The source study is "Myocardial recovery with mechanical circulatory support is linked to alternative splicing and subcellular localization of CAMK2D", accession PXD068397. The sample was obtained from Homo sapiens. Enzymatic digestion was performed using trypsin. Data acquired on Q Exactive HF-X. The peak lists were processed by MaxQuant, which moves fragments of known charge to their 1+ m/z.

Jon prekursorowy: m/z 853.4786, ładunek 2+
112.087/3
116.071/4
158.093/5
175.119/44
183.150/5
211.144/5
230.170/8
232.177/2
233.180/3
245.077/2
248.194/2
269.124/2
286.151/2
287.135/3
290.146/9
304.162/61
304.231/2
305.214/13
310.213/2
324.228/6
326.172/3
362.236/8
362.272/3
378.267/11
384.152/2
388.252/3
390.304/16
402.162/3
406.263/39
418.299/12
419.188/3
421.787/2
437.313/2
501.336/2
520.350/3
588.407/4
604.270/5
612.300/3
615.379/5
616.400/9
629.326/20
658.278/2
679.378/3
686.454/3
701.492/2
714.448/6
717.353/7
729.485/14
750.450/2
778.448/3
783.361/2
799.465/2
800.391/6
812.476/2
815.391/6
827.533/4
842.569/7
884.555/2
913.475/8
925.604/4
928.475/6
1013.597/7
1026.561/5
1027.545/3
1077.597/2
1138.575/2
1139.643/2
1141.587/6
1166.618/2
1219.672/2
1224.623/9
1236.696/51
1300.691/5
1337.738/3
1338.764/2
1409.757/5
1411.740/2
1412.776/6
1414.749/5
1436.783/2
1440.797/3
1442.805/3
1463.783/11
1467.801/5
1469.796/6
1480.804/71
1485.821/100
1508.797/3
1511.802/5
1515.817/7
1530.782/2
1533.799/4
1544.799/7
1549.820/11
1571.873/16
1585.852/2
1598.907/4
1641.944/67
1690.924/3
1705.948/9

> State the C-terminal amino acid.
Arginine [R].

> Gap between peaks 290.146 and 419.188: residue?
Subtraction gives 129.042, which matches the residue mass of glutamate (E) (129.043).

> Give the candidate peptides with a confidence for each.
[+304.2071]-TPLLLM[+15.9949]LGQEDR
Probability: 0.99
Alternative assignments: nothing close

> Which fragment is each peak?
imm R-NH3 at 112.087, y1-NH3 at 158.093, y1 at 175.119, y2 at 290.146, intact tag at 305.214, a1 at 378.267, y3-NH3 at 402.162, b1 at 406.263, y3 at 419.188, a3 at 588.407, y5 at 604.270, b3 at 616.400, a4 at 701.492, y6 at 717.353, b4 at 729.485, y7-CH4SO at 800.391, b5 at 842.569, y8-CH4SO at 913.475, b6-CH4SO at 925.604, y9-CH4SO at 1026.561, y10-CH4SO at 1139.643, y11-CH4SO at 1236.696, y11 at 1300.691, precursor at 1705.948

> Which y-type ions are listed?
y1, y2, y3, y5, y6 and y11.

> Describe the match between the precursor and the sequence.
Theory gives m/z 853.4775; the error is then +1.3 ppm.

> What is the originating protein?
Acylamino-acid-releasing enzyme (APEH, P13798), residues 665 to 676.

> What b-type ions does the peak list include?
b1, b3, b4 and b5.